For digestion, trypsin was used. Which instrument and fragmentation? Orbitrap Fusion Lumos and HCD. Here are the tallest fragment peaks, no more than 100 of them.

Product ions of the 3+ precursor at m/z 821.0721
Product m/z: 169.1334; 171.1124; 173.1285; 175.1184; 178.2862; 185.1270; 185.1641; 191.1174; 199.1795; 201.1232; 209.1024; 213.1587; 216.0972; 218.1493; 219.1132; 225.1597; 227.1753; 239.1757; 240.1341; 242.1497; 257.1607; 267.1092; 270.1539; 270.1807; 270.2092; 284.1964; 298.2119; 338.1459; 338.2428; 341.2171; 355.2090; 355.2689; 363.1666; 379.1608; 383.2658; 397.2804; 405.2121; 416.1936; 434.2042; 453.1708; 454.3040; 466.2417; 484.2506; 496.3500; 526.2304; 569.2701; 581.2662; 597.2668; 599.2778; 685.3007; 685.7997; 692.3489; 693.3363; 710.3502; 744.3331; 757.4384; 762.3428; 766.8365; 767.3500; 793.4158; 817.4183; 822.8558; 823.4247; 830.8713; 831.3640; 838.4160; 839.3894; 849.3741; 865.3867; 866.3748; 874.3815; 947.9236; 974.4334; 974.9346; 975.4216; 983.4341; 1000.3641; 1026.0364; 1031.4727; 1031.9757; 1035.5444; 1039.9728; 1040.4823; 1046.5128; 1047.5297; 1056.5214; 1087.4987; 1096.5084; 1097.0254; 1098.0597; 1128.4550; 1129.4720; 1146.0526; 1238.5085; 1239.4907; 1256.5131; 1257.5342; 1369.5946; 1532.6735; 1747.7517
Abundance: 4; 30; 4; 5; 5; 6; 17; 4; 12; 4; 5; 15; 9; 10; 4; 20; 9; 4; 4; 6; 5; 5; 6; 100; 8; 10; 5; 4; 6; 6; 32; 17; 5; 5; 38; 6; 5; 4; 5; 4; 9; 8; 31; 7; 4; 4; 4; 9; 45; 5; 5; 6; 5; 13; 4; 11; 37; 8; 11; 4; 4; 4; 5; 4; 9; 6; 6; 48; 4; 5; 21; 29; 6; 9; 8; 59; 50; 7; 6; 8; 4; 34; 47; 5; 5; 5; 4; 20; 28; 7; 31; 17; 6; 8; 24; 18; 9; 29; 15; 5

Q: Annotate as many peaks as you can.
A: 218.1493 is y2 +AK, 355.2090 is y3 +H, 484.2506 is y4 +E, 599.2778 is y5 +D, 762.3428 is y6 +Y, 849.3741 is y7 +S, 1000.3641 is y8 +C[+47.9847], 1128.4550 is y9 +K, 1256.5131 is y10 +Q, 1369.5946 is y11 +L, 685.3007 is y11 2+, 1532.6735 is y12 +Y, 766.8365 is y12 2+, 830.8713 is y13 2+ +Q, 1747.7517 is y14 +S, 874.3815 is y14 2+, 947.9236 is y15 2+ +F, 983.4341 is y16 2+ +A, 1039.9728 is y17 2+ +I, 1096.5084 is y18 2+ +L, 1146.0526 is y19 2+ +V, 171.1124 is b2 +GL, 270.1807 is b3 +V, 383.2658 is b4 +L, 496.3500 is b5 +I, 201.1232 is y2-NH3, 466.2417 is y4-H2O, 581.2662 is y5-H2O, 744.3331 is y6-H2O, 831.3640 is y7-H2O, 1238.5085 is y10-H2O, 1239.4907 is y10-NH3, 865.3867 is y14-H2O 2+, 974.4334 is y16-H2O 2+, 974.9346 is y16-NH3 2+, 1031.4727 is y17-NH3 2+, 1087.4987 is y18-H2O 2+, 355.2689 is a4, 185.1270 is internal-IA, 185.1641 is internal-LV-CO, 191.1174 is internal-AF-CO, 199.1795 is internal-LI-CO, 209.1024 is internal-HA, 213.1587 is internal-LV, 216.0972 is internal-SQ, 219.1132 is internal-AF, 227.1753 is internal-LI, 242.1497 is internal-LQ, 257.1607 is internal-QK, 267.1092 is internal-EH, 298.2119 is internal-LIA, 338.1459 is internal-EHA, 363.1666 is internal-FSQ, 379.1608 is internal-SQY, 397.2804 is internal-VLIA, 405.2121 is internal-QYL, 434.2042 is internal-AFSQ, 453.1708 is internal-DEHA, 526.2304 is internal-FSQY, 685.7997 is y11 2+ iso1, 1031.9757 is y17-NH3 2+ iso1, 1040.4823 is y17 2+ iso1

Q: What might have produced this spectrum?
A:
1. GLVLIAFSQYLQKC[+47.9847]SYDEHAK (confidence 90%)

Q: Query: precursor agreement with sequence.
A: Calculated m/z: 821.0738; error: -2.0 ppm.